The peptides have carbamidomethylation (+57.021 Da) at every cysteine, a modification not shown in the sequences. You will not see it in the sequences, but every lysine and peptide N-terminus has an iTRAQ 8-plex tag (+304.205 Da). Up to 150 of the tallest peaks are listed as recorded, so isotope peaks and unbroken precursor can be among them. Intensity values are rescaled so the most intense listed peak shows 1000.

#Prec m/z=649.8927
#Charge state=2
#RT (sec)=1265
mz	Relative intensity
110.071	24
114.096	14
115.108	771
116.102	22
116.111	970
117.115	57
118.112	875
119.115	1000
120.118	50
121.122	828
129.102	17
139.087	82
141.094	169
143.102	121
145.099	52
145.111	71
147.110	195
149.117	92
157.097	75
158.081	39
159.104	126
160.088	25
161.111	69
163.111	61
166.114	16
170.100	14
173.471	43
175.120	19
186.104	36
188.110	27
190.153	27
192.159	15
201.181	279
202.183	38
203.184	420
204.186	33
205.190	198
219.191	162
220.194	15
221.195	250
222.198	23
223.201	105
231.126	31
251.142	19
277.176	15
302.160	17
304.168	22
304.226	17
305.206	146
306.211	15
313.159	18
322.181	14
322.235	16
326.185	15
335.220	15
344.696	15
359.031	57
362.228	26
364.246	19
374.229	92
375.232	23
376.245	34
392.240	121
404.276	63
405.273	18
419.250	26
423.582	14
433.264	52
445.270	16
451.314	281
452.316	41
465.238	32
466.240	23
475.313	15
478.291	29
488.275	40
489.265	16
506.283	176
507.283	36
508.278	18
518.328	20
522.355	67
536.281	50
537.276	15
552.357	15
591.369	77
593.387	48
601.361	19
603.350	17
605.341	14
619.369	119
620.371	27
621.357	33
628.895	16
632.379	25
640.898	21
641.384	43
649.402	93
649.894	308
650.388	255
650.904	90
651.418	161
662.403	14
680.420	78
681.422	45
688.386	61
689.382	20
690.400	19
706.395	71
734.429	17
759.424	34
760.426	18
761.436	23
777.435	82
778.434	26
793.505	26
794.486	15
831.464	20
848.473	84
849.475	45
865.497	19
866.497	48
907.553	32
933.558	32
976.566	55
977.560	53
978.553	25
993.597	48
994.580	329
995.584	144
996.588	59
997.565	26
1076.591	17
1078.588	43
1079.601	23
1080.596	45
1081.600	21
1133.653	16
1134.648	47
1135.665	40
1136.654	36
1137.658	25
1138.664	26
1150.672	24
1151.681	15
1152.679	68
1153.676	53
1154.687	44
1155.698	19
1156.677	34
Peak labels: 115.108 reporter, 116.102 reporter, 116.111 reporter, 117.115 reporter, 118.112 reporter, 119.115 reporter, 120.118 reporter, 121.122 reporter, 364.246 a1, 392.240 b1, 445.270 y6-H2O++, 451.314 y1, 452.316 y1 M+1, 478.291 a2, 488.275 b2-H2O, 489.265 b2-NH3, 506.283 b2, 507.283 b2 M+1, 522.355 y2, 591.369 a3, 593.387 y3, 601.361 b3-H2O, 619.369 b3, 620.371 b3 M+1, 640.898 precursor-H2O++, 641.384 precursor-NH3++, 649.894 precursor++, 662.403 y4-H2O, 680.420 y4, 681.422 y4 M+1, 688.386 b4-H2O, 706.395 b4, 759.424 b5-H2O, 760.426 b5-H2O M+1, 777.435 b5, 778.434 b5 M+1, 793.505 y5, 848.473 b6, 849.475 b6 M+1, 907.553 y6
Interpretation: SNISAAK (99%)
Elemental formula: C42[13C]14H99N15[15N]2O17 | Calculated mass: 1297.7815 Da | Intensity explained: 52% | Organism: Sus scrofa | Observed mass: 1297.771 Da | Stretches of unproven order: none

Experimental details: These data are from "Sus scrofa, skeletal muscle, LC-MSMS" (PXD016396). Sample source (organism): Sus scrofa domesticus. Cleavage enzyme: trypsin. Spectra were acquired by HCD fragmentation; the instrument was Orbitrap Fusion.